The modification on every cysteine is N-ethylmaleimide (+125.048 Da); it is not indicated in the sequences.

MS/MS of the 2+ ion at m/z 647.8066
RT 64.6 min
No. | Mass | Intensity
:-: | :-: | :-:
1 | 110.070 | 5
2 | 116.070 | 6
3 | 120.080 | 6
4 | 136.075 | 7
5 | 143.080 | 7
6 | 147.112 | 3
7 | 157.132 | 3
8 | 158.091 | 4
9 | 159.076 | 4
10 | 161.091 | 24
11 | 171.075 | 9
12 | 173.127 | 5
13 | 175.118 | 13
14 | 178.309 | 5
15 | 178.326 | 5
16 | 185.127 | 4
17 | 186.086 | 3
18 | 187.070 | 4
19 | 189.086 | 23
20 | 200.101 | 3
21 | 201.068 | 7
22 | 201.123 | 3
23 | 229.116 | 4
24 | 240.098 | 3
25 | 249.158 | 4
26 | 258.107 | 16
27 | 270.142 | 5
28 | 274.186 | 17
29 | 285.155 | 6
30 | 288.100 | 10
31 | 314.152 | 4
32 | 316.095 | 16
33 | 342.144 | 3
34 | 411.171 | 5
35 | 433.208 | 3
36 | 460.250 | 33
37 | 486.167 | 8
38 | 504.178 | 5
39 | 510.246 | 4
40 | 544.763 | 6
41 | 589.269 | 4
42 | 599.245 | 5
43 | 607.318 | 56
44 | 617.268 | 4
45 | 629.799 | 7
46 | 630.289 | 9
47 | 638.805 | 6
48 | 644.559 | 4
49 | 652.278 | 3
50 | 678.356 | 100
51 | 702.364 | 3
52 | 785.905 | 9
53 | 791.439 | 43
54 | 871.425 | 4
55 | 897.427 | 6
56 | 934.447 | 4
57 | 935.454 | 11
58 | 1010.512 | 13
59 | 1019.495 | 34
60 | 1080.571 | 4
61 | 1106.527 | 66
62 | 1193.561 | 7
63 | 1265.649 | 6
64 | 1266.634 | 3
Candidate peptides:
- TSSCLAFGEVR, probability 0.99
Chemical formula: C55H87N15O19S
Calculated mass: 1293.6023 Da
Precursor mass error: -2.8 ppm
Explained intensity: 76%
Bond coverage: 9 of 10
Neutral mass: 1293.599 Da
Residues whose order the peaks leave open: G8-E9
Fragment annotation:
ion	m/z
y1+	175.118
y2+	274.186
y4+	460.250
y5+	607.318
y6+	678.356
y7+	791.439
y8+	1019.495
y8++	510.246
y9+	1106.527
y10+	1193.561
b2+	189.086
b4+	504.178
y1-NH3+	158.091
y9-H2O++	544.763
b2-H2O+	171.075
b3-H2O+	258.107
b4-H2O+	486.167
b5-H2O+	599.245
a2+	161.091
precursor-H2O++	638.805
internal-LA-CO	157.132
internal-GE-CO	159.076
internal-LA	185.127
internal-GE	187.070
internal-EV-CO	201.123
internal-EV	229.116
internal-SC-CO	288.100
internal-CL-CO	314.152
internal-SC	316.095
internal-CL	342.144
internal-FGEV	433.208
imm. F	120.080

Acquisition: Species in the dataset: Yarrowia lipolytica and Rhodotorula toruloides. Cryomilled cells lysed in SDS, reduced, NEM-alkylated, methanol-chloroform precipitated, UPS2 spiked, LysC/trypsin digested, medium-pH reverse-phase fractionated into 24 fractions; label-free DDA on nLC-1200 with Orbitrap Fusion Lumos, 90-min gradient. Experimental condition: strain: IFO0880; material: cells; method: label-free data-dependent acquisition, Orbitrap Fusion Lumos. Proteins were cut into peptides with trypsin. Fragmentation used: HCD.